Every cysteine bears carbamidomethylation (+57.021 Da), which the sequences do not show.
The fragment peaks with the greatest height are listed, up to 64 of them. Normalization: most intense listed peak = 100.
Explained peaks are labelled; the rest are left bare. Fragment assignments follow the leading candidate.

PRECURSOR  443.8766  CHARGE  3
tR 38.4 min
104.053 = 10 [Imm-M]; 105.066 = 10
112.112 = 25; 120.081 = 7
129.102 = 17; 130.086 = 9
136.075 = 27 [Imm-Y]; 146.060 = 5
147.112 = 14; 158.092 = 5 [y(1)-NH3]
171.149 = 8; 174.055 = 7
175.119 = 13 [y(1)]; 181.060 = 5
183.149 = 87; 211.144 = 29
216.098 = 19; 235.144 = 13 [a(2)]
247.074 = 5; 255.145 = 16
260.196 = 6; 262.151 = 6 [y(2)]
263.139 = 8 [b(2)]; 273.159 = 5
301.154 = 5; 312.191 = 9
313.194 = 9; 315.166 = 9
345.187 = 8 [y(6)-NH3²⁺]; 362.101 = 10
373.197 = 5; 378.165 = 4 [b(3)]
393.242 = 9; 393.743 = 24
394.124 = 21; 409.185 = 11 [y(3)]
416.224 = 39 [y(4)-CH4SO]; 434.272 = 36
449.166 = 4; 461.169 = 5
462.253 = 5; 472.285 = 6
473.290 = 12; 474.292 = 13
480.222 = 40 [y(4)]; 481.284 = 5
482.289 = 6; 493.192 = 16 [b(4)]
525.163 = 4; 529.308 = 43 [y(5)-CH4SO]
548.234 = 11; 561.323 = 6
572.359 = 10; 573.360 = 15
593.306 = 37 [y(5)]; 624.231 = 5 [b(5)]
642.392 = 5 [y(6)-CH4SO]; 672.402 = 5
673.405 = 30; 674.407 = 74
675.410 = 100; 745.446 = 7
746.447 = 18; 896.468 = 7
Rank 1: VYDDMILAM(ox)SR
P(correct): 99%
Formula: C56H92N14O19S2 | Theoretical neutral mass: 1328.6105 Da | Error: -1.9 ppm | Matched intensity: 28% | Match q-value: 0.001 | Organism: Homo sapiens | Neutral mass: 1328.608 Da

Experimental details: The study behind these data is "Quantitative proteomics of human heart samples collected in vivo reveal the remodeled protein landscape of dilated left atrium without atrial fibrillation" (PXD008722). The analysed material came from Homo sapiens. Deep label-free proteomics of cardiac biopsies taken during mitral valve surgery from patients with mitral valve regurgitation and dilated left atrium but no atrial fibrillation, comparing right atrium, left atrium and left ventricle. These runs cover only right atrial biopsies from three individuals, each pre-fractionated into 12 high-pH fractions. Conditions of this sample: material: right atrium biopsy; clinical group: mitral valve regurgitation; fraction: 11. The digest was prepared with trypsin. For these measurements the instrument was Q Exactive and fragmentation was done by HCD.